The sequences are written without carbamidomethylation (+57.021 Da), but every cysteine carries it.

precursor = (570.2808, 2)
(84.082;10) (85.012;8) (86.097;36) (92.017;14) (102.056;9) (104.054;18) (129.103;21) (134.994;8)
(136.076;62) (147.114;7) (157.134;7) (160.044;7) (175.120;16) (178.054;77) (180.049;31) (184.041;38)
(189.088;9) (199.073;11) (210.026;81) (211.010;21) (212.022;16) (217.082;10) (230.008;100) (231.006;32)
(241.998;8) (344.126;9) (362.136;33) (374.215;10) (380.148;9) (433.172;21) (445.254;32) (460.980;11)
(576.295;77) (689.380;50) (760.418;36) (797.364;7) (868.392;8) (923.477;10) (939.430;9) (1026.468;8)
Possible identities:
1. ESYAIMAAQR: 0.99
Modifications: none
Chemical formula: C48H78N14O16S
Monoisotopic mass: 1138.5441 Da
Bonds covered: 7 of 9
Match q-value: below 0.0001
Neutral mass: 1138.547 Da
Order not fixed by the main ion series: E1-S2, A8-Q9
Peak annotations:
(84.082;10)(none) (85.012;8)(none) (86.097;36)(L/I immonium) (92.017;14)(none) (102.056;9)(a1) (104.054;18)(M immonium) (129.103;21)(none) (134.994;8)(none)
(136.076;62)(Y immonium) (147.114;7)(none) (157.134;7)(none) (160.044;7)(none) (175.120;16)(y1) (178.054;77)(none) (180.049;31)(none) (184.041;38)(none)
(189.088;9)(a2) (199.073;11)(b2-H2O) (210.026;81)(none) (211.010;21)(none) (212.022;16)(none) (217.082;10)(b2) (230.008;100)(none) (231.006;32)(none)
(241.998;8)(none) (344.126;9)(none) (362.136;33)(b3-H2O) (374.215;10)(y3) (380.148;9)(b3) (433.172;21)(b4-H2O) (445.254;32)(y4) (460.980;11)(none)
(576.295;77)(y5) (689.380;50)(y6) (760.418;36)(y7) (797.364;7)(none) (868.392;8)(none) (923.477;10)(y8) (939.430;9)(none) (1026.468;8)(none)

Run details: The sample was digested using trypsin. Instrument for these spectra: Q Exactive.